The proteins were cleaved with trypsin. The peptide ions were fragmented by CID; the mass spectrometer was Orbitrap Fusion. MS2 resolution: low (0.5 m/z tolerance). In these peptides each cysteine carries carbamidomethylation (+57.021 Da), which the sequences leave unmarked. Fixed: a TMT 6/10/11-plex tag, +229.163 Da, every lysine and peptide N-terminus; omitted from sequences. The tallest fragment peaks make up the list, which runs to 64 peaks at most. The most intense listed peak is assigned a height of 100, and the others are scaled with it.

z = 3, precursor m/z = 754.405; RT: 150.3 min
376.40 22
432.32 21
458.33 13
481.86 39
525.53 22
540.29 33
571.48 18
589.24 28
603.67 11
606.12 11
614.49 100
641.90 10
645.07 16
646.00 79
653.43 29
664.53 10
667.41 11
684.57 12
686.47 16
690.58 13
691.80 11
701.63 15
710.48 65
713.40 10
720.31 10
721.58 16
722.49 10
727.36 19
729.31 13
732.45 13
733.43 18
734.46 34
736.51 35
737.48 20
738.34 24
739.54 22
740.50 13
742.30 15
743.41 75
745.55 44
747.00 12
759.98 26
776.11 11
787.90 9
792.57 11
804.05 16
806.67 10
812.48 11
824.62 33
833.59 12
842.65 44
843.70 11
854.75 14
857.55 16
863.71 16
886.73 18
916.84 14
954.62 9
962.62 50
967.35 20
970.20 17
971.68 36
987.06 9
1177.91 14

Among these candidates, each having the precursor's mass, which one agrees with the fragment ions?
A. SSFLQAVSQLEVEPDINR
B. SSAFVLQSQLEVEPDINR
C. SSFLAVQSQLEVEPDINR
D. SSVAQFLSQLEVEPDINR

A
Per candidate, the matched b and y ions number 9 for A, 7 for B, 7 for C and 6 for D.

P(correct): 99%
What each peak is: 376.40 -> a2 | 614.49 -> y5 | 646.00 -> b10(2+) | 664.53 -> b4 | 710.48 -> b11(2+) | 743.41 -> y6 | 759.98 -> b12(2+) | 792.57 -> b5 | 824.62 -> b13(2+) | 842.65 -> y7 | 843.70 -> y7 M+1 | 863.71 -> b6 | 954.62 -> y8-NH3 | 962.62 -> b7 | 971.68 -> y8 | 1177.91 -> b9